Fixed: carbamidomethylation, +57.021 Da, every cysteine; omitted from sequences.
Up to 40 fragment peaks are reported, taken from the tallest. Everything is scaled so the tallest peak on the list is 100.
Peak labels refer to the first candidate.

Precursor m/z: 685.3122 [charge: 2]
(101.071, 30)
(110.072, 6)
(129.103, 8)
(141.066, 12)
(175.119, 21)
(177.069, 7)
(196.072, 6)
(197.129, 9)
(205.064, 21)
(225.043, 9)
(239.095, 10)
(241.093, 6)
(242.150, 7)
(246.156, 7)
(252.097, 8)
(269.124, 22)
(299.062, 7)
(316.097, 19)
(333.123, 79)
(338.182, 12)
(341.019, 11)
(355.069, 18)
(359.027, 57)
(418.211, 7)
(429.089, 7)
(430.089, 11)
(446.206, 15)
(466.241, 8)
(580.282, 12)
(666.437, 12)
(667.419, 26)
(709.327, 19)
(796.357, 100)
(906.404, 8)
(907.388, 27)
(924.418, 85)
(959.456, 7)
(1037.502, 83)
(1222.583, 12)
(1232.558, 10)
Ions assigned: 175.119 y1 +R, 338.182 y2 +Y, 466.241 y3 +Q, 580.282 y4 +N, 709.327 y5 +E, 796.357 y6 +S, 924.418 y7 +Q, 1037.502 y8 +L, 1222.583 y10 +GQ, 205.064 b2 +M(+15.99)G, 333.123 b3 +Q, 446.206 b4 +L, 906.404 y7-H2O, 907.388 y7-NH3, 141.066 b2-CH4SO, 269.124 b3-CH4SO, 316.097 b3-NH3, 177.069 a2, 418.211 a4, 242.150 internal QL, 101.071 imm Q
Ranking:
* M(+15.99)GQLQSENQYR [0.99]
PTMs: oxidation on M1; Formula: C55H88N18O21S; Theoretical neutral mass: 1368.6092 Da; Bonds covered: 10 of 10; From protein: Nebulin-related-anchoring protein (Nrap, Q80XB4); Residues: 1334-1344; Organism: Mus musculus; Neutral mass: 1368.610 Da

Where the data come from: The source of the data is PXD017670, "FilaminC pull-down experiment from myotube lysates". Organisms in this study: Homo sapiens and Mus musculus. Sample details: strain: C2 myotubes; material: myotube lysate pull-down eluate (gel band). Protease for the digest: trypsin. MS instrument: Q Exactive. Processing: isotope clusters collapsed and converted to charge 1; other peaks left as measured.